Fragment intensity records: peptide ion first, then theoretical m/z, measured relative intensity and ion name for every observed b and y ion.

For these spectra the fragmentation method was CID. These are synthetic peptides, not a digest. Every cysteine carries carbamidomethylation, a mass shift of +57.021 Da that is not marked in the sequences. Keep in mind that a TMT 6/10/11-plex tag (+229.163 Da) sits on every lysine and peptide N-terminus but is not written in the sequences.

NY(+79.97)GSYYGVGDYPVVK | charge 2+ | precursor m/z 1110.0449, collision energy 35
376.28	20	y1
475.34	16	y2
574.41	2	y3
587.24	4	b2
644.26	3	b3
671.47	39	y4
731.30	3	b4
744.90	1	y11²⁺
788.42	1	y12²⁺
816.93	6	y13²⁺
834.53	100	y5
894.36	5	b5
949.56	6	y6
1006.58	28	y7
1057.42	21	b6
1114.44	2	b7
1162.67	19	y9
1213.51	25	b8
1270.53	5	b9
1325.73	7	y10
1385.56	77	b10
1488.79	3	y11
1548.62	19	b11
1575.83	1	y12
1632.85	3	y13
1744.75	5	b13
1843.81	10	b14

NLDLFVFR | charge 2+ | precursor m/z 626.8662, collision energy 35
322.19	2	y2
344.21	9	b1
421.26	2	y3
457.30	6	b2
568.32	4	y4
572.32	100	b3
681.41	95	y5
685.41	13	b4
796.44	9	y6
832.48	26	b5
909.52	7	y7
931.55	27	b6
1078.61	12	b7

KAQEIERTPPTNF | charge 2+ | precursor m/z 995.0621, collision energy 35
381.18	1	y3
478.23	3	y4
575.28	44	y5
579.35	2	b6²⁺
587.43	27	b1
657.40	25	b7²⁺
658.47	10	b2
666.33	6	y11²⁺
676.33	5	y6
707.92	13	b8²⁺
756.45	1	b9²⁺
786.52	17	b3
804.98	6	b10²⁺
832.43	34	y7
855.50	7	b11²⁺
912.52	100	b12²⁺
915.57	42	b4
961.47	14	y8
1028.65	10	b5
1074.56	21	y9
1157.69	28	b6
1203.60	9	y10
1313.79	14	b7
1331.66	7	y11
1402.70	32	y12
1414.84	16	b8

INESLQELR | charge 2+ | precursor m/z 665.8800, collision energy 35
288.20	44	y2
329.70	2	y5²⁺
343.25	11	b1
417.25	5	y3
457.30	13	b2
545.30	4	y4
586.34	26	b3
658.39	2	y5
673.37	18	b4
745.42	31	y6
786.46	19	b5
874.46	6	y7
914.51	33	b6
988.51	48	y8
1043.56	100	b7
1156.64	17	b8